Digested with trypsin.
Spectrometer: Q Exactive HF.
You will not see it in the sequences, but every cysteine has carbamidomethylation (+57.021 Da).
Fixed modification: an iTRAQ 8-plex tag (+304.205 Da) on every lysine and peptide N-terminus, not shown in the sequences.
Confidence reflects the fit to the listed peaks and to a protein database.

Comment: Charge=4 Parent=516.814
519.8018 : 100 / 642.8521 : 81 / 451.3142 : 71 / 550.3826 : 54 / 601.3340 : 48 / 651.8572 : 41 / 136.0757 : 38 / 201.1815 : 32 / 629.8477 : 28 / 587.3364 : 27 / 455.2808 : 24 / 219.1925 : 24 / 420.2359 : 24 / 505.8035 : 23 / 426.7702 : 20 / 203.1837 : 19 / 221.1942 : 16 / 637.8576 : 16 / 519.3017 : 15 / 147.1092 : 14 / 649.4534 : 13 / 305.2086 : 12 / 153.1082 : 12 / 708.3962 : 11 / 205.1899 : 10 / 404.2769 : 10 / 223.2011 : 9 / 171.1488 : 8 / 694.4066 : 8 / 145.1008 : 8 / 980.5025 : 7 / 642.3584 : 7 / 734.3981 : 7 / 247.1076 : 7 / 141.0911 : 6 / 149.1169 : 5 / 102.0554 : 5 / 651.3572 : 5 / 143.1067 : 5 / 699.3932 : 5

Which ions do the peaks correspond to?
{"immonium E": 102.0554, "immonium Y": 136.0757, "intact tag": 305.2086, "b1": 420.2359, "b2²⁺": 426.7702, "y1": 451.3142, "b3²⁺": 455.2808, "b4²⁺": 519.8018, "y2": 550.3826, "b5²⁺": 601.3340, "b6-H2O²⁺": 642.8521, "y3": 649.4534, "b6²⁺": 651.8572, "b7-H2O²⁺": 699.3932, "b7²⁺": 708.3962}

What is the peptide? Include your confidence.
{"DKGEYTLVVK": 0.99}